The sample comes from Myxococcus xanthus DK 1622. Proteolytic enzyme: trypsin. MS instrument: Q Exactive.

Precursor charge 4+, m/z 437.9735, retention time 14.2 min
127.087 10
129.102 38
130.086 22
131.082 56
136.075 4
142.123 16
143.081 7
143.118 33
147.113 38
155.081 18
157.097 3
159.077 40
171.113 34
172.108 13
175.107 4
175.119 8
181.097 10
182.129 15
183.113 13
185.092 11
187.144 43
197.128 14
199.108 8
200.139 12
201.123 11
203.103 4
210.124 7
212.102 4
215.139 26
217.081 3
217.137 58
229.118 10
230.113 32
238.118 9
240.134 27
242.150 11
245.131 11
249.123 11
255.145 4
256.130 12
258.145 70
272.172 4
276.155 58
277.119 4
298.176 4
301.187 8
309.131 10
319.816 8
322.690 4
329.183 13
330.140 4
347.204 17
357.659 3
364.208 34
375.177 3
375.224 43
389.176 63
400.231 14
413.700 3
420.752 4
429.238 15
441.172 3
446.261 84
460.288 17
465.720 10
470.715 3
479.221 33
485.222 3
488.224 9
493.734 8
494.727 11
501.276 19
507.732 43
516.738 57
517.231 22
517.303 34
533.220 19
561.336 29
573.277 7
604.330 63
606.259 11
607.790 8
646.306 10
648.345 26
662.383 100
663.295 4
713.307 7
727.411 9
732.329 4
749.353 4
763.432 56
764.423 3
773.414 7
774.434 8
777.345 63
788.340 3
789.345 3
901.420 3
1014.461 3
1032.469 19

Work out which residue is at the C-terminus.
K (lysine).

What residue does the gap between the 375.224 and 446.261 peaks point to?
Spacing 71.037 -> alanine (A), residue mass 71.037.

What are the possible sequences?
MLSHHGNPTGISAAVEK
P(correct): 0.99

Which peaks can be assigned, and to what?
129.102 y1-H2O | 130.086 y1-NH3 | 131.082 internal-TG-CO | 143.081 internal-AA | 143.118 internal-GI-CO | 147.113 y1 | 159.077 internal-TG | 171.113 internal-GI | 181.097 internal-PT-H2O | 183.113 internal-LS-H2O | 199.108 internal-PT | 201.123 internal-LS | 212.102 internal-NP | 217.137 a2 | 229.118 internal-VE | 230.113 internal-SAA | 238.118 internal-PTG-H2O | 242.150 internal-AAV | 245.131 b2 | 256.130 internal-PTG | 258.145 y2-H2O | 276.155 y2 | 309.131 internal-HGN | 329.183 internal-GISA | 375.224 y3 | 389.176 b7^2 | 429.238 y4-NH3 | 446.261 y4 | 479.221 b9-H2O^2 | 488.224 b9^2 | 507.732 b10-H2O^2 | 516.738 b10^2 | 573.277 b11^2 | 604.330 y6 | 607.790 b12-H2O^2 | 749.353 a7 | 774.434 y8 | 777.345 b7 | 1014.461 b10-H2O | 1032.469 b10
Probably mixed in: ITTTLATR [z=2] - 175.119 y1 | 215.139 b2 | 347.204 y3 | 460.288 y4 | 561.336 y5 | 662.383 y6 | 763.432 y7